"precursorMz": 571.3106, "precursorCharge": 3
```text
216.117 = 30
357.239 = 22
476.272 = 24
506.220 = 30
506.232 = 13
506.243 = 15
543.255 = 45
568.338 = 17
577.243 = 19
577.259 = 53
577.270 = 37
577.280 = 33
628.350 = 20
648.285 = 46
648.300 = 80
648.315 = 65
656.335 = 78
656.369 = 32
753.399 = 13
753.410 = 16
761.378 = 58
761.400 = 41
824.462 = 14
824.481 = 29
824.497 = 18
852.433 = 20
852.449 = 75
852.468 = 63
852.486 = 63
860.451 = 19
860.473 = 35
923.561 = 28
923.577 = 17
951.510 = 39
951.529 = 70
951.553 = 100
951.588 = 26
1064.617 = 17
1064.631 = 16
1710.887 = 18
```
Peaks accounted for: {"506.220": "y4", "577.259": "y5", "648.300": "y6", "761.378": "y7", "860.451": "y8", "543.255": "b4", "656.335": "b5", "753.399": "b6", "852.449": "b7", "951.529": "b8", "476.272": "b8^2+", "1064.617": "b9", "568.338": "b10^2+", "628.350": "a5", "824.462": "a7"}
Ranking:
#1 RQEEIPVVIAASEDR, very strong, 99%
Elemental formula: C72H122N22O26
Error: +11.6 ppm
Share of listed intensity explained: 42%
Backbone bonds with an ion: 8 of 14
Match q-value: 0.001
Precursor neutral mass: 1710.910 Da

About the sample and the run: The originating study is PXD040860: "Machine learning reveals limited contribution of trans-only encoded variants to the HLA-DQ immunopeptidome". Source organism: Homo sapiens. Peptides analyzed as is, no protease digest. Run on TripleTOF 5600.